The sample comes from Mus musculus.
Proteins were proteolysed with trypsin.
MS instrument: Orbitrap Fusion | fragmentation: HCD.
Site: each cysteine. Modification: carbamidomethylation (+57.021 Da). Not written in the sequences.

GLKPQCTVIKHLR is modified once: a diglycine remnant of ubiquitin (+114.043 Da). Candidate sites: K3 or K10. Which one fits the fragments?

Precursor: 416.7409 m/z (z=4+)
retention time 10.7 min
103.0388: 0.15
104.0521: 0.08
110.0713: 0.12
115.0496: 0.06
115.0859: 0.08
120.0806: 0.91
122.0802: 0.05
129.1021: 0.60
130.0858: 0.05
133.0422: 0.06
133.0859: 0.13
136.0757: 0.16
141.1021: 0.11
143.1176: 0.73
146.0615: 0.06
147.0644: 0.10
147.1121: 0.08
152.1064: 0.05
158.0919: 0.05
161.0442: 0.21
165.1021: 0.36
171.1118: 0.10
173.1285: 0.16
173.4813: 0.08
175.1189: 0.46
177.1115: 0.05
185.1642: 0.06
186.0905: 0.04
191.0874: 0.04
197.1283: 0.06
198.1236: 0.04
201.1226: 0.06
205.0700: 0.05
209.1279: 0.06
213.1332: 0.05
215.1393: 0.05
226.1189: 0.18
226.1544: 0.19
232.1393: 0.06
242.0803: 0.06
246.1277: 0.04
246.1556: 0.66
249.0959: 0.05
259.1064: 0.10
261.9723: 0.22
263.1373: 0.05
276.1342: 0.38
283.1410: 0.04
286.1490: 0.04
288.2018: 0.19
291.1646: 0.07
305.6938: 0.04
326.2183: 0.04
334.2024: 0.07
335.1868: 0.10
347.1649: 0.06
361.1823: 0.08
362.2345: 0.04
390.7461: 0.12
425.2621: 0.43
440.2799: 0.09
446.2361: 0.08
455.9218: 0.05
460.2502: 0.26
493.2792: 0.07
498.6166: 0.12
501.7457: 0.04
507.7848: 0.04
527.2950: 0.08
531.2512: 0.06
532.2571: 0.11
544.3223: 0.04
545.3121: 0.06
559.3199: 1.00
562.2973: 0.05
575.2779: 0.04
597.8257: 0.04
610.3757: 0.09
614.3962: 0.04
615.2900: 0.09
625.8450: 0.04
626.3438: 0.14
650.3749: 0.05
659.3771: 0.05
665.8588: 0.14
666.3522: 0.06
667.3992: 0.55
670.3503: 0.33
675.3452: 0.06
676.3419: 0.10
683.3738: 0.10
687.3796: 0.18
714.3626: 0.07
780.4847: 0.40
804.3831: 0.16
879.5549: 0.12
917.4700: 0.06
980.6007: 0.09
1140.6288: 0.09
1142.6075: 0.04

The site turns out to be K10: GLKPQCTVIK[GG]HLR. The ions y4+ at 667.3992, y5+ at 780.4847 and y6+ at 879.5549 fit K10 and not K3.

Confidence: 99%
Marked peaks: a2+ (143.1176); y4+ (667.3992); y1+ (175.1189); y3+ (425.2621); y5+ (780.4847); y2+ (288.2018); y6+ (879.5549); y11+++ (498.6166); y5++ (390.7461); immonium H (110.0713); b3-H2O++ (141.1021); y10++ (683.3738); b2+ (171.1118); y7+ (980.6007); y8+ (1140.6288); y6++ (440.2799); y4++ (334.2024); immonium C(cam) (133.0422); y1-NH3+ (158.0919); y10+++ (455.9218); y4-NH3+ (650.3749); y3++ (213.1332); y9-H2O++ (625.8450)